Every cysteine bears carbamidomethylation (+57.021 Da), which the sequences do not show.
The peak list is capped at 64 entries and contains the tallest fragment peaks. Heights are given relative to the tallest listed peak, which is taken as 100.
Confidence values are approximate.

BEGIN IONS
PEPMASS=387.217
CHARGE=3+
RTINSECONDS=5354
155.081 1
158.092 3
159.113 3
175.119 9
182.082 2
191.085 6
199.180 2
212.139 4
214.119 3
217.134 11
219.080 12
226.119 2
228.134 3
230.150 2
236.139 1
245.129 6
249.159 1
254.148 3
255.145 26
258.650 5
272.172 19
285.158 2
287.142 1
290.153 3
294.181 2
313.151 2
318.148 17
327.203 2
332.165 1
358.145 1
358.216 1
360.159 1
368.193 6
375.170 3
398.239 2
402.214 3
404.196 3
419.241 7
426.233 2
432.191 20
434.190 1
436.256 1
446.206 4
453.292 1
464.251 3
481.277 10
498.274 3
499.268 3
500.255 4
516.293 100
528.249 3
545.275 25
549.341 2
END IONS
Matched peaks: y1 +R at 175.12 | y2 +P at 272.17 | y3 +F at 419.24 | y4 +P at 516.29 | y4++ at 258.65 | b2 +M[+15.9949]A at 219.08 | b3 +V at 318.15 | b4 +N at 432.19 | b5 +L at 545.28 | y1-NH3 at 158.09 | y2-NH3 at 255.15 | y3-NH3 at 402.21 | y4-NH3 at 499.27 | b2-CH4SO at 155.08 | b3-CH4SO at 254.15 | b4-CH4SO at 368.19 | b5-CH4SO at 481.28 | b5-NH3 at 528.25 | a2 at 191.09 | a3 at 290.15 | a4 at 404.20 | internal VN at 214.12 | internal PF-CO at 217.13 | internal NL at 228.13 | internal PF at 245.13 | internal AVN at 285.16 | internal VNL at 327.20 | internal AVNL at 398.24
Candidate: M[+15.9949]AVNLVPFPR (99%)
Theoretical neutral mass: 1158.6220 Da; Intensity explained: 86%; Backbone bonds with an ion: 8 of 9; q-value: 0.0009

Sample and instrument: The peptides result from digestion with trypsin. Instrument | Q Exactive.